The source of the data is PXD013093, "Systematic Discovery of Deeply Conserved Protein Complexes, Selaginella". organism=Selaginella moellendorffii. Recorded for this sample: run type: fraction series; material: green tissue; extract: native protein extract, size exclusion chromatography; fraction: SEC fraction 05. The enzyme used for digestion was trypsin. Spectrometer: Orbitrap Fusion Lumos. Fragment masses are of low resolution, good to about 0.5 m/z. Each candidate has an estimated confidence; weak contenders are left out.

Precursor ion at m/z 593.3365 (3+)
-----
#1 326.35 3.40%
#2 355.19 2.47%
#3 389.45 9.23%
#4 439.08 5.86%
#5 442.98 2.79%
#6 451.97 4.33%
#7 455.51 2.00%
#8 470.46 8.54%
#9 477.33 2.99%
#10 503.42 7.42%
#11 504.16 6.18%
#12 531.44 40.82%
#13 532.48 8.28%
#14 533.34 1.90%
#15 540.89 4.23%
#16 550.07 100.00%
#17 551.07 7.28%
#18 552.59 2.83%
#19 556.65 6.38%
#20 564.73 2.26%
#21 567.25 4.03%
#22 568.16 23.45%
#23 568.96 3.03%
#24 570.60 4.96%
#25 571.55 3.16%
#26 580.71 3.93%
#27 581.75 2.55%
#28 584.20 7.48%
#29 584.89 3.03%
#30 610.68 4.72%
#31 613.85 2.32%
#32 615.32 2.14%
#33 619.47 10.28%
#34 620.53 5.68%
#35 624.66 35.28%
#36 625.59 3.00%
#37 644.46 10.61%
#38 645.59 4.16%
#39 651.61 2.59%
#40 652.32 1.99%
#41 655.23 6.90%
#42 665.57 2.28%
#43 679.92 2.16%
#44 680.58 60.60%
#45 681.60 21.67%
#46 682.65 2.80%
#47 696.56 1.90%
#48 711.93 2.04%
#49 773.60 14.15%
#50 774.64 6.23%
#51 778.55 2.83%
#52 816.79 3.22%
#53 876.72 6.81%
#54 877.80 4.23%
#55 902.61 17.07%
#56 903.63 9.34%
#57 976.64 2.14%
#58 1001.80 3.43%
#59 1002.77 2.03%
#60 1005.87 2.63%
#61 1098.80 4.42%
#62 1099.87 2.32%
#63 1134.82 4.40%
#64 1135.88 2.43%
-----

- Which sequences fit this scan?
  1. KVELPIPVEELPESAK: 0.99

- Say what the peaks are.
  b7^2 389.45 | b8^2 439.08 | y8^2 451.97 | b4 470.46 | b9^2 503.42 | y5 531.44 | y5 isotope 532.48 | y10^2 550.07 | b10^2 568.16 | b11^2 624.66 | y6 644.46 | y6 isotope 645.59 | b6 680.58 | b6 isotope 681.60 | y7 773.60 | y7 isotope 774.64 | b8 876.72 | b8 isotope 877.80 | y8 902.61 | y8 isotope 903.63 | y9 1001.80 | y9 isotope 1002.77 | b9 1005.87 | y10 1098.80 | y10 isotope 1099.87 | b10 1134.82 | b10 isotope 1135.88

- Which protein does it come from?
  Uncharacterized protein (SELMODRAFT_444278, D8S8M4), residues 3153 to 3168.

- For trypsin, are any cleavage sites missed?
  Total missed: 1 (after K1).

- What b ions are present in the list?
  b4, b6, b7, b8, b9, b10 and b11.

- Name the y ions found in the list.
  y5, y6, y7, y8, y9 and y10.